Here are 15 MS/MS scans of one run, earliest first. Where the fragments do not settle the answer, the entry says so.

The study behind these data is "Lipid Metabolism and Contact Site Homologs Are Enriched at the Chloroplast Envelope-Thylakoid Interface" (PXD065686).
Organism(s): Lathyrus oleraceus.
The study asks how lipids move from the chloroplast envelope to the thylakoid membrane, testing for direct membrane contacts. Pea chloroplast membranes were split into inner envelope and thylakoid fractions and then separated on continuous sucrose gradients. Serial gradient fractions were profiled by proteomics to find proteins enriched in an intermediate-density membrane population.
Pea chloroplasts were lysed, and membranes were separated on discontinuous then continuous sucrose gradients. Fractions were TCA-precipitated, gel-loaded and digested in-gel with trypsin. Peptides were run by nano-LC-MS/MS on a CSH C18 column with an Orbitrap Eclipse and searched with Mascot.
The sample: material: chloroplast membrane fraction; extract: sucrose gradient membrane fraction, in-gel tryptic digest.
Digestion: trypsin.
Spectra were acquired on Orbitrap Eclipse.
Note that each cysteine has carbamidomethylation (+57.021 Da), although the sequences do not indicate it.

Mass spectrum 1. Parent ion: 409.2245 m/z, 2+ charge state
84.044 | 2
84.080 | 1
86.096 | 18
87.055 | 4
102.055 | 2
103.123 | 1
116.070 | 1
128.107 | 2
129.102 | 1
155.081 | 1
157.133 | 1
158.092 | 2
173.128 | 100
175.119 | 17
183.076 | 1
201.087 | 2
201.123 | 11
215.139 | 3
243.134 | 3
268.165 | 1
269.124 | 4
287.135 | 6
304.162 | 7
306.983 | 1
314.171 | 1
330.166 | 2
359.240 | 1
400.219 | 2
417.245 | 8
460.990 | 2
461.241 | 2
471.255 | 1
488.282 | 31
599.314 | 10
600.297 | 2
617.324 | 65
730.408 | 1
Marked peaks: y_1 +R at 175.119; y_2 +E at 304.162; y_3 +I at 417.245; y_4 +A at 488.282; y_5 +E at 617.324; y_6 +L at 730.408; b_2 +SL at 201.123; b_3 +E at 330.166; y_1-NH3 at 158.092; y_2-NH3 at 287.135; y_4-NH3 at 471.255; y_5-H2O at 599.314; y_5-NH3 at 600.297; a_2 at 173.128; prec-H2O^2 at 400.219; int. EA-H2O at 183.076; int. EA at 201.087; int. LE-CO at 215.139; int. LE at 243.134; int. LEA at 314.171; immonium E-H2O at 84.044; immonium L/I at 86.096; immonium E at 102.055
Sequence: SLEAIER
Confidence: 99%
Alternatives: n/a

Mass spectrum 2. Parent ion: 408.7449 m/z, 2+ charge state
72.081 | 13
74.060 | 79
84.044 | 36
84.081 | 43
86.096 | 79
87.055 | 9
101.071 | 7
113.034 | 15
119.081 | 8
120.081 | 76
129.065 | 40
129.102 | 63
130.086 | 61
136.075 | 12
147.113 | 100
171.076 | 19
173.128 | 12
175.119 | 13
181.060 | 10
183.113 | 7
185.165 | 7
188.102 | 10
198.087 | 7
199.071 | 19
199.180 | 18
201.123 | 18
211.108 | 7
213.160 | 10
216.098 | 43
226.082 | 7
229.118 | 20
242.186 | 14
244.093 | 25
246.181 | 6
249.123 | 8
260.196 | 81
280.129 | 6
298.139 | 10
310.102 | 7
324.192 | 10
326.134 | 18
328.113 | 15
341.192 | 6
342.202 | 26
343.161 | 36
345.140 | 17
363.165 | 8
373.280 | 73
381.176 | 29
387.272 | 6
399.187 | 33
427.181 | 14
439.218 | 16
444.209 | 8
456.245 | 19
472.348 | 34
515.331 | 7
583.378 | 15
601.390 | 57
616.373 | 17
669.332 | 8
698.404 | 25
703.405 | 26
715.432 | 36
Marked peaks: y_1 +K at 147.113; y_2 +L at 260.196; y_3 +L at 373.280; y_4 +V at 472.348; y_5 +E at 601.390; y_6 +N at 715.432; b_2 +TN at 216.098; b_3 +E at 345.140; b_4 +V at 444.209; y_1-H2O at 129.102; y_1-NH3 at 130.086; y_2-H2O at 242.186; y_5-H2O at 583.378; y_6-NH3 at 698.404; b_2-H2O at 198.087; b_2-NH3 at 199.071; b_3-NH3 at 328.113; b_4-NH3 at 427.181; a_1 at 74.060; a_2 at 188.102; int. VL-CO at 185.165; int. EV-CO at 201.123; int. EV-H2O at 211.108; int. VL at 213.160; int. NE-H2O at 226.082; int. EV at 229.118; int. NE at 244.093; int. EVL-H2O at 324.192; int. EVL at 342.202; int. NEV at 343.161; int. NEVL at 456.245; immonium V at 72.081; immonium E-H2O at 84.044; immonium K-NH3 at 84.081; immonium L/I at 86.096; immonium N at 87.055
Sequence: TNEVLLK
Confidence: 99%
Alternatives: n/a

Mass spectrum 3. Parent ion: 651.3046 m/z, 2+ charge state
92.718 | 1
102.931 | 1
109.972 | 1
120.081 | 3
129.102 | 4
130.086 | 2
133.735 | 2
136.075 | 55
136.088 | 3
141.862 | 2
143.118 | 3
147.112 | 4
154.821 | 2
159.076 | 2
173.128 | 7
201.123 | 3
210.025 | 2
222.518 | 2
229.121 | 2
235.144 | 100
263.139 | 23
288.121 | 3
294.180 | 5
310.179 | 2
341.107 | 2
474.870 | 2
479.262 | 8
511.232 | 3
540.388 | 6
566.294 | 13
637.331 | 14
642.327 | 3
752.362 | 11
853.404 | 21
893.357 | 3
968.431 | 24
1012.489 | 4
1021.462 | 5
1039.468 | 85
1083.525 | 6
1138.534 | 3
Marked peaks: y_1 +K at 147.112; y_2 +F at 294.180; y_4 +GQ at 479.262; y_5 +S at 566.294; y_6 +A at 637.331; y_7 +D at 752.362; y_8 +T at 853.404; y_9 +D at 968.431; y_10 +A at 1039.468; y_11 +V at 1138.534; b_2 +YV at 263.139; y_1-H2O at 129.102; y_1-NH3 at 130.086; y_10-H2O at 1021.462; y_10-H2O^2 at 511.232; a_2 at 235.144; int. AS at 159.076; int. ADT at 288.121; immonium F at 120.081; immonium Y at 136.075
Sequence: YVADTDASGQFK
Confidence: 99%
Alternatives: n/a

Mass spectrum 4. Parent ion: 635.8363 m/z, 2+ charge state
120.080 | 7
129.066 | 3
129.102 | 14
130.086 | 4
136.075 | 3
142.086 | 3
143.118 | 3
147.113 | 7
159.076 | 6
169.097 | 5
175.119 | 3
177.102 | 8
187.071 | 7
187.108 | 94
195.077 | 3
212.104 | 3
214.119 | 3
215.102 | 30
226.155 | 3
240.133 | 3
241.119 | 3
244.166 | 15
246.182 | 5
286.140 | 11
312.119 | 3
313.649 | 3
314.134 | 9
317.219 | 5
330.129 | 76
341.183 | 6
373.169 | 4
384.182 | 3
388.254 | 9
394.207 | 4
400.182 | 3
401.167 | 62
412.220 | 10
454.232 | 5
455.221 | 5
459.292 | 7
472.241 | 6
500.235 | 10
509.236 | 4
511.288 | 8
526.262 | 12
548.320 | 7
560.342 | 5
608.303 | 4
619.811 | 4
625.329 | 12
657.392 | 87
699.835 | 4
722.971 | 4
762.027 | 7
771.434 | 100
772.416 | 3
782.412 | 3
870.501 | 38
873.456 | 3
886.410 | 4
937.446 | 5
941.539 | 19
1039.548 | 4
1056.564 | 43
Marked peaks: y_1 +K at 147.113; y_2 +V at 246.182; y_3 +A at 317.219; y_4 +A at 388.254; y_5 +A at 459.292; y_6 +T at 560.342; y_7 +P at 657.392; y_8 +N at 771.434; y_9 +V at 870.501; y_10 +A at 941.539; y_11 +D at 1056.564; b_2 +DV at 215.102; b_3 +D at 330.129; b_4 +A at 401.167; b_5 +V at 500.235; y_1-H2O at 129.102; y_1-NH3 at 130.086; y_11-NH3 at 1039.548; b_3-H2O at 312.119; a_2 at 187.108; a_4 at 373.169; a_5 at 472.241; int. DA-CO at 159.076; int. DA at 187.071; int. NP at 212.104; int. VN at 214.119; int. VDA at 286.140; int. PTAA at 341.183; int. DAVN at 400.182; int. VNPT at 412.220; int. PTAAAV at 511.288
Sequence: DVDAVNPTAAAVK
Confidence: 99%
Alternatives: n/a

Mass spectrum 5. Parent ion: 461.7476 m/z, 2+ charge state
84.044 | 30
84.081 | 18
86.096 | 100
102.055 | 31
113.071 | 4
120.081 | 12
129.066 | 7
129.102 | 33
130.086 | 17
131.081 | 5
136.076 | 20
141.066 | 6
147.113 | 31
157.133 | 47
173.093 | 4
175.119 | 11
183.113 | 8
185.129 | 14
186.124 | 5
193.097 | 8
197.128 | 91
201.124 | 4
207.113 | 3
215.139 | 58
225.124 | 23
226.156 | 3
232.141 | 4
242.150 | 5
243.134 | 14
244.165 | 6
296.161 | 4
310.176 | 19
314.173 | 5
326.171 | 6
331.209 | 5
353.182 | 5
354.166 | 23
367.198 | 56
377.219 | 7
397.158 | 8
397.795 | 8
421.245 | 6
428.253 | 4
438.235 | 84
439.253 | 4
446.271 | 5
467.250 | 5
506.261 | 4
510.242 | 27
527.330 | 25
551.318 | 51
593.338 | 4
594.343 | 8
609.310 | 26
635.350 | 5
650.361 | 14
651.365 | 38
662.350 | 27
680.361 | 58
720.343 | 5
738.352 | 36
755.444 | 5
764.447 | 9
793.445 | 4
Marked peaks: y_1 +K at 147.113; y_2 +Y at 310.176; y_3 +G at 367.198; y_4 +A at 438.235; y_5 +L at 551.318; y_6 +E at 680.361; y_7 +L at 793.445; b_2 +EL at 243.134; y_1-H2O at 129.102; y_1-NH3 at 130.086; y_6-H2O at 662.350; b_2-H2O at 225.124; b_3-H2O at 354.166; b_4-H2O at 467.250; a_1 at 102.055; a_2 at 215.139; int. AG at 129.066; int. LA-CO at 157.133; int. LA at 185.129; int. LAG at 242.150; int. ELA-H2O at 296.161; int. ELA at 314.173; immonium E-H2O at 84.044; immonium K-NH3 at 84.081; immonium L/I at 86.096; immonium Y at 136.076
Sequence: ELELAGYK
Confidence: 99%
Alternatives: n/a

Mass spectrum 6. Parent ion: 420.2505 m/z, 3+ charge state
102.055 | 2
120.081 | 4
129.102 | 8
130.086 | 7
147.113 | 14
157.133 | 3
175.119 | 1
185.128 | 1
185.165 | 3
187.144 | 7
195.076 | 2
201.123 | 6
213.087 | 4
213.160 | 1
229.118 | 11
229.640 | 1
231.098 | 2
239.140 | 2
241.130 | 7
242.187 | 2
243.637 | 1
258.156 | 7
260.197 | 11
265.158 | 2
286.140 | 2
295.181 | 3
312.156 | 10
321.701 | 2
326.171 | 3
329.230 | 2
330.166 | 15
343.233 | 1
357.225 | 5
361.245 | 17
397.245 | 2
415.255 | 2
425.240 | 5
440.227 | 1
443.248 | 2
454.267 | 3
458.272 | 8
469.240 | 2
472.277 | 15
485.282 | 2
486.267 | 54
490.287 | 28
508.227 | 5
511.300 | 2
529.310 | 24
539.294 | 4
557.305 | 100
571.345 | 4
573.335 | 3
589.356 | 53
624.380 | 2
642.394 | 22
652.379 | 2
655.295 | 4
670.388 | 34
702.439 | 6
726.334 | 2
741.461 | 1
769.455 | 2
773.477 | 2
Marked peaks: y_1 +K at 147.113; y_2 +I at 260.197; y_3 +T at 361.245; y_4 +E at 490.287; y_5 +V at 589.356; y_5^2 at 295.181; y_6 +I at 702.439; y_7 +A at 773.477; b_2 +TR at 258.156; b_3 +V at 357.225; b_4 +E at 486.267; b_4^2 at 243.637; b_5 +A at 557.305; b_6 +I at 670.388; b_7 +V at 769.455; y_1-H2O at 129.102; y_1-NH3 at 130.086; y_2-H2O at 242.187; y_3-H2O at 343.233; y_4-H2O at 472.277; y_5-H2O at 571.345; y_8-NH3^2 at 443.248; b_2-NH3 at 241.130; b_4-NH3 at 469.240; b_5-H2O at 539.294; b_6-H2O at 652.379; a_3 at 329.230; a_4 at 458.272; a_5 at 529.310; a_6 at 642.394; a_7 at 741.461; int. AI-CO at 157.133; int. AI at 185.128; int. IV-CO at 185.165; int. VE-CO at 201.123; int. ET-H2O at 213.087; int. IV at 213.160; int. VE at 229.118; int. ET at 231.098; int. VET-H2O at 312.156; int. VET at 330.166; immonium E at 102.055
Sequence: TRVEAIVETIK
Confidence: 99%
Alternatives: n/a

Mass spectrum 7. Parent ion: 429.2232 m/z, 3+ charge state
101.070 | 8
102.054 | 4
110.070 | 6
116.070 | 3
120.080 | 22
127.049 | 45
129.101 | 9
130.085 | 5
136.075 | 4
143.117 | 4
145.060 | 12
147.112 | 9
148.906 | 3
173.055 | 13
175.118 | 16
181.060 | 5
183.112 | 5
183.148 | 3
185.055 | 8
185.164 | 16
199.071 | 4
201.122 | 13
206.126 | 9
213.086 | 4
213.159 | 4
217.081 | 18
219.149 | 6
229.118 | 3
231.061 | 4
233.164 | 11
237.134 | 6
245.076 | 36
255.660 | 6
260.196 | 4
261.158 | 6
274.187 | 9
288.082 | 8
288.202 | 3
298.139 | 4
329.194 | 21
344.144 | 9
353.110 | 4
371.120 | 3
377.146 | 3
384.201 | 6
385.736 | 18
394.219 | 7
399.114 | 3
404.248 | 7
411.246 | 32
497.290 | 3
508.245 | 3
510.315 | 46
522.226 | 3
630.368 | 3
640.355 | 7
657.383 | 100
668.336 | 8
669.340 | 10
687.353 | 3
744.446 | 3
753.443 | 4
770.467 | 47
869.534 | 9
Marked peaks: y_1 +R at 175.118; y_2 +V at 274.187; y_3 +H at 411.246; y_3^2 at 206.126; y_4 +V at 510.315; y_4^2 at 255.660; y_5 +F at 657.383; y_5^2 at 329.194; y_6 +I at 770.467; y_6^2 at 385.736; y_7 +V at 869.534; b_2 +GD at 173.055; b_3 +D at 288.082; y_3-NH3 at 394.219; y_5-NH3 at 640.355; y_6-NH3 at 753.443; b_4-H2O at 399.114; a_2 at 145.060; int. VI-CO at 185.164; int. EV-CO at 201.122; int. VI at 213.159; int. DE-CO at 217.081; int. EV at 229.118; int. DD at 231.061; int. IF-CO at 233.164; int. VH at 237.134; int. DE at 245.076; int. IF at 261.158; int. DEV at 344.144; int. FVH at 384.201; immonium E at 102.054; immonium H at 110.070; immonium F at 120.080
Sequence: GDDEVIFVHVR
Confidence: 99%
Alternatives: n/a

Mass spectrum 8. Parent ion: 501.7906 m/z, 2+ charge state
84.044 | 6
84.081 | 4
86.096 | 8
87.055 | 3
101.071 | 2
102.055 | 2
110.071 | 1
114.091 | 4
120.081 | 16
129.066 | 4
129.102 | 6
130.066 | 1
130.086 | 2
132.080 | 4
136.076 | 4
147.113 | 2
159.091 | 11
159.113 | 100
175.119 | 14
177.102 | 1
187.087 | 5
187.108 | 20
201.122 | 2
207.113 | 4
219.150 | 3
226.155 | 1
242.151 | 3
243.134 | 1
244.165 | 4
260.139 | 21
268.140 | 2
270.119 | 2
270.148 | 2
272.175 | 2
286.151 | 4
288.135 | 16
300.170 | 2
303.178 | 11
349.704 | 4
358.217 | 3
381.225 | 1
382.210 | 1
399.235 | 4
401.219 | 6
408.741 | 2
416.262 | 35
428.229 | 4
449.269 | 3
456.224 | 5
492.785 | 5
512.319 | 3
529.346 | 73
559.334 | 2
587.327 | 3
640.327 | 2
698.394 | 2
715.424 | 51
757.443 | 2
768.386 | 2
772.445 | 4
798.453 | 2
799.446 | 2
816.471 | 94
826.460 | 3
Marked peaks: y_1 +R at 175.119; y_2 +Q at 303.178; y_3 +L at 416.262; y_4 +L at 529.346; y_5 +W at 715.424; y_5^2 at 358.217; y_6 +T at 816.471; y_6^2 at 408.741; b_2 +SV at 187.108; y_2-NH3 at 286.151; y_3-NH3 at 399.235; y_4-NH3 at 512.319; y_5-NH3 at 698.394; y_5-NH3^2 at 349.704; y_6-NH3 at 799.446; y_7-H2O^2 at 449.269; b_3-H2O at 270.148; b_4-H2O at 456.224; a_2 at 159.113; prec-H2O^2 at 492.785; int. VT at 201.122; int. LQ at 242.151; int. TW-CO at 260.139; int. WL-CO at 272.175; int. TW at 288.135; int. WL at 300.170; int. TWL at 401.219; immonium Q-NH3 at 84.044; immonium L/I at 86.096; immonium Q at 101.071; immonium W at 159.091
Sequence: SVTWLLQR
Confidence: 99%
Alternatives: n/a

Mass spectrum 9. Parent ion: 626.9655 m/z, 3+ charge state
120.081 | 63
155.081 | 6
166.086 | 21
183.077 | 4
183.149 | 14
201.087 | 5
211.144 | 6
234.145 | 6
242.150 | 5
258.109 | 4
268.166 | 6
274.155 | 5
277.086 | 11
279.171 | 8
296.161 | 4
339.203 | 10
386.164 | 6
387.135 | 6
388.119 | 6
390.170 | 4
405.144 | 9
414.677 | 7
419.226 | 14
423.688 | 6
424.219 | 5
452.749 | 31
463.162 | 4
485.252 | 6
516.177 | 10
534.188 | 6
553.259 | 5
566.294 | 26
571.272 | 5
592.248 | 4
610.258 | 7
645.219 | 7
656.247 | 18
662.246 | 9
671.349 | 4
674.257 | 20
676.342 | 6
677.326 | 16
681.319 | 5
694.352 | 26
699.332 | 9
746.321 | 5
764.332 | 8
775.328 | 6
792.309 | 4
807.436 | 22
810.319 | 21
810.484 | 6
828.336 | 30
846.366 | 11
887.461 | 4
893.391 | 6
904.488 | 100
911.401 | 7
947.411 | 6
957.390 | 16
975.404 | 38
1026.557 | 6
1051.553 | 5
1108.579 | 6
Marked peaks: y_2 +SK at 234.145; y_4 +GQ at 419.226; y_5 +F at 566.294; y_6 +Q at 694.352; y_7 +L at 807.436; y_8 +P at 904.488; y_8^2 at 452.749; y_9 +F at 1051.553; y_10 +G at 1108.579; b_6 at 463.162; b_9 +PGG at 674.257; b_11 +PG at 828.336; b_12 +F at 975.404; y_6-H2O at 676.342; y_6-NH3 at 677.326; y_8-NH3 at 887.461; b_9-CH4SO at 610.258; b_9-H2O at 656.247; b_11-CH4SO at 764.332; b_11-H2O at 810.319; b_12-CH4SO at 911.401; b_12-H2O at 957.390; a_12 at 947.411; int. GP at 155.081; int. PL-CO at 183.149; int. PL at 211.144; int. LQ at 242.150; int. PLQ at 339.203; int. PLQFGQ at 671.349; immonium F at 120.081
Sequence: SGGM[+15.9949]GGPGGPGFPLQFGQSK
Confidence: 99%
Alternatives: n/a

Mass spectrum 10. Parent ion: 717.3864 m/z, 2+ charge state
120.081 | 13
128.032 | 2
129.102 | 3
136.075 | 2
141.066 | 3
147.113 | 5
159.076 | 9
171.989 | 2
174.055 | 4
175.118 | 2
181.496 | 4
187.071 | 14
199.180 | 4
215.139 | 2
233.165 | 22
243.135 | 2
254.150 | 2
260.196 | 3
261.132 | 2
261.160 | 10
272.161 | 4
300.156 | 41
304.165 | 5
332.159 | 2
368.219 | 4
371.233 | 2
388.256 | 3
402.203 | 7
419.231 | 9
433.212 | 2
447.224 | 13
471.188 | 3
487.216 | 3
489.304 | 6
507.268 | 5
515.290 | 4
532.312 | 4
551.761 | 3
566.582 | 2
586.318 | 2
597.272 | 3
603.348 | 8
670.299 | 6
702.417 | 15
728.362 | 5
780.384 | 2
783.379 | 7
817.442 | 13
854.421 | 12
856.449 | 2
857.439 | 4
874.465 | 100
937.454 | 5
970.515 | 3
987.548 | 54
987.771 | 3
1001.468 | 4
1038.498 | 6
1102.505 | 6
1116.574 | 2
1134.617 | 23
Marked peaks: y_1 +K at 147.113; y_2 +L at 260.196; y_3 +Q at 388.256; y_4 +T at 489.304; y_5 +N at 603.348; y_6 +V at 702.417; y_7 +D at 817.442; y_8 +G at 874.465; y_9 +L at 987.548; y_10 +F at 1134.617; b_2 +GE at 187.071; b_3 +L at 300.156; b_4 +F at 447.224; y_1-H2O at 129.102; y_3-NH3 at 371.233; y_5-NH3 at 586.318; y_8-H2O at 856.449; y_8-NH3 at 857.439; y_9-NH3 at 970.515; a_2 at 159.076; a_3 at 272.161; a_4 at 419.231; int. EL-CO at 215.139; int. LF-CO at 233.165; int. EL at 243.135; int. LF at 261.160; int. FLGD at 433.212; immonium F at 120.081
Sequence: GELFLGDVNTQLK
Confidence: 99%
Alternatives: n/a

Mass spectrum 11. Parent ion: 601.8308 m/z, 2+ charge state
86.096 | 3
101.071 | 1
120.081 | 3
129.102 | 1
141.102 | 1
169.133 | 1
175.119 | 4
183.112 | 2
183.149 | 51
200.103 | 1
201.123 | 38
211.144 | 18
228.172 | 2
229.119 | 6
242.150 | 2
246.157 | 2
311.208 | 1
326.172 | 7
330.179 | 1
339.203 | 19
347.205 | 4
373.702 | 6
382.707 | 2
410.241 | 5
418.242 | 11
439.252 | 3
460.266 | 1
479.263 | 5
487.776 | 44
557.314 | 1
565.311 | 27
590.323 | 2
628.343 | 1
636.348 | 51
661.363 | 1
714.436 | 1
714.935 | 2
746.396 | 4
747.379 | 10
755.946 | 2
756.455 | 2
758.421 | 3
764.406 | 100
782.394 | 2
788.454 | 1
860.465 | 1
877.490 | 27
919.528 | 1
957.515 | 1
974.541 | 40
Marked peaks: y_1 +R at 175.119; y_2 +A at 246.157; y_3 +T at 347.205; y_4 +A at 418.242; y_5 +F at 565.311; y_6 +A at 636.348; y_7 +Q at 764.406; y_7^2 at 382.707; y_8 +I at 877.490; y_9 +P at 974.541; y_9^2 at 487.776; b_2 +DL at 229.119; b_3 +P at 326.172; b_4 +I at 439.252; b_9 at 957.515; y_3-NH3 at 330.179; y_7-H2O at 746.396; y_7-NH3 at 747.379; y_7-H2O^2 at 373.702; y_8-NH3 at 860.465; y_9-NH3^2 at 479.263; a_2 at 201.123; int. LP-CO at 183.149; int. QA at 200.103; int. LP at 211.144; int. IQ at 242.150; int. PIQ at 339.203; int. PIQA at 410.241; int. PIQAFA at 628.343; immonium L/I at 86.096; immonium Q at 101.071; immonium F at 120.081
Sequence: DLPIQAFATAR
Confidence: 99%
Alternatives: n/a

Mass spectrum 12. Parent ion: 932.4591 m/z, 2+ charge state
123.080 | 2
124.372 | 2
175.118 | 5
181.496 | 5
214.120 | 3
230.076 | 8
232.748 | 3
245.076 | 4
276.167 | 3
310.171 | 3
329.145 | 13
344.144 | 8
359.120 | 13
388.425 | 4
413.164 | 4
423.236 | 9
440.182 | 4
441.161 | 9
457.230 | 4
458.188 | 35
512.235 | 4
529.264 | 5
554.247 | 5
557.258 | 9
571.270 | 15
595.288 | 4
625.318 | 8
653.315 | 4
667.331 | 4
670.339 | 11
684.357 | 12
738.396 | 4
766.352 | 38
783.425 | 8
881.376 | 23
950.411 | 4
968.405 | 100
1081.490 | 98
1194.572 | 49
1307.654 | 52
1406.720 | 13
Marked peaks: y_1 +R at 175.118; y_2 +T at 276.167; y_3 +F at 423.236; y_5 +GD at 595.288; y_7 +GN at 766.352; y_8 +D at 881.376; y_9 +S at 968.405; y_10 +L at 1081.490; y_11 +L at 1194.572; y_12 +L at 1307.654; y_13 +V at 1406.720; b_2 +VN at 214.120; b_3 +D at 329.145; b_4 +E at 458.188; b_5 +V at 557.258; b_6 +L at 670.339; b_7 +L at 783.425; b_4-H2O at 440.182; b_4-NH3 at 441.161; b_6-NH3 at 653.315; a_5 at 529.264; int. ND at 230.076; int. DE at 245.076; int. DEV at 344.144; int. NDE at 359.120; int. DEVL at 457.230
Sequence: VNDEVLLLSDGNGDFTR
Confidence: 99%
Alternatives: n/a

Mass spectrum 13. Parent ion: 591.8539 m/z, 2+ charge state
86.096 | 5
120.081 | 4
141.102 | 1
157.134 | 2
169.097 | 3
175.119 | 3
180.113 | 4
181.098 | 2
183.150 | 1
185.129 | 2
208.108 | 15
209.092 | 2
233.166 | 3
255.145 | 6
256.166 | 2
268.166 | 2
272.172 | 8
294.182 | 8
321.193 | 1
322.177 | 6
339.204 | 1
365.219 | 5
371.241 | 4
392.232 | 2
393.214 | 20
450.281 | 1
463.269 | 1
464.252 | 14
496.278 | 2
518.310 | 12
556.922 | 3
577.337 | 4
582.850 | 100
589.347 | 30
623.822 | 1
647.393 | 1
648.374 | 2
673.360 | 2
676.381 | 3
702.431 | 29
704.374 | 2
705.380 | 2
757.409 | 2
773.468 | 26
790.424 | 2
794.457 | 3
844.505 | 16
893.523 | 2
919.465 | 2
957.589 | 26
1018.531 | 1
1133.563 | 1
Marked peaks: y_1 +R at 175.119; y_2 +P at 272.172; y_3 +V at 371.241; y_4 +F at 518.310; y_5 +A at 589.347; y_6 +L at 702.431; y_7 +A at 773.468; y_8 +A at 844.505; y_9 +L at 957.589; b_3 +QPL at 339.204; y_2-NH3 at 255.145; b_2-H2O at 208.108; b_2-NH3 at 209.092; b_3-H2O at 321.193; b_3-NH3 at 322.177; b_4-H2O at 392.232; b_4-NH3 at 393.214; b_5-H2O at 463.269; b_5-NH3 at 464.252; b_6-NH3 at 577.337; b_7-H2O at 647.393; b_7-NH3 at 648.374; b_8-H2O at 794.457; b_9-H2O at 893.523; prec-H2O^2 at 582.850; int. LA-CO at 157.134; int. LA at 185.129; int. LAA at 256.166; immonium L/I at 86.096; immonium F at 120.081
Sequence: QPLAALAFVPR
Confidence: 99%
Alternatives: n/a
Another precursor seems to contribute: IFPAVLDVENPEFKR [z=3] - y_3 at 450.281; y_5 at 676.381; y_6 at 790.424; y_7 at 919.465; y_8 at 1018.531; y_9 at 1133.563

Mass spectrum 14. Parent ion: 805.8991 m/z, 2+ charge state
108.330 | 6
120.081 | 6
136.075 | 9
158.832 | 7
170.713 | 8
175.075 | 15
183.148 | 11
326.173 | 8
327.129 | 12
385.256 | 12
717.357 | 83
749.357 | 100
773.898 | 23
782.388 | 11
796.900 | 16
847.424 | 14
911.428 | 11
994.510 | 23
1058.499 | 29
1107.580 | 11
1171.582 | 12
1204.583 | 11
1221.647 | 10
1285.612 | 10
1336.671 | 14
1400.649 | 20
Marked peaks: b_7 at 749.357; prec-H2O^2 at 796.900
Sequence: EPTVNHAIVCDDLK
Confidence: 60%
Alternatives: n/a

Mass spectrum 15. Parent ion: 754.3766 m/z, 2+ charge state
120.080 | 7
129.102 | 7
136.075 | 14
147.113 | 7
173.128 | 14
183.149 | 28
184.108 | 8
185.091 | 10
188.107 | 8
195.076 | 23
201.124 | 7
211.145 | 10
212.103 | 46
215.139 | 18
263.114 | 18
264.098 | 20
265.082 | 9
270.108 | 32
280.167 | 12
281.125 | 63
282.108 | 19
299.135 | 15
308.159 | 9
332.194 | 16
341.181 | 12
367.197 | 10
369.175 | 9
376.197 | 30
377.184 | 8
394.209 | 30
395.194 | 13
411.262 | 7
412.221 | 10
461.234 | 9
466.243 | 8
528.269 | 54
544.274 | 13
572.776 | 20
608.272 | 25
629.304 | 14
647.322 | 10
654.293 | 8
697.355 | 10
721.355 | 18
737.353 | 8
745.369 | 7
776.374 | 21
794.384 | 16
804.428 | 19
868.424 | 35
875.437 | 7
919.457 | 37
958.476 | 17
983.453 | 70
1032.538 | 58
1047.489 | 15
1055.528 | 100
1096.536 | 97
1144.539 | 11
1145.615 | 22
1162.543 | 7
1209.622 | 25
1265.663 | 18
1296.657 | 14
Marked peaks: y_1 +K at 147.113; y_3 +NA at 332.194; y_4 +E at 461.234; y_5 +M[+15.9949] at 608.272; y_6 +I at 721.355; y_7 +F at 868.424; y_8 +D at 983.453; y_9 +I at 1096.536; y_10 +I at 1209.622; y_11 +S at 1296.657; y_12^2 +P at 697.355; b_2 +NP at 212.103; b_3 +S at 299.135; b_4 +I at 412.221; y_1-H2O at 129.102; y_2-NH3 at 201.124; y_5-CH4SO at 544.274; y_7-CH4SO at 804.428; y_8-CH4SO at 919.457; y_9-CH4SO at 1032.538; y_10-CH4SO at 1145.615; b_2-NH3 at 195.076; b_3-H2O at 281.125; b_3-NH3 at 282.108; b_4-H2O at 394.209; b_4-NH3 at 395.194; a_2 at 184.108; prec-H2O^2 at 745.369; int. PS at 185.091; int. PSII at 411.262; immonium F at 120.080
Sequence: NPSIIDFIM[+15.9949]ENAK
Confidence: 99%
Alternatives: n/a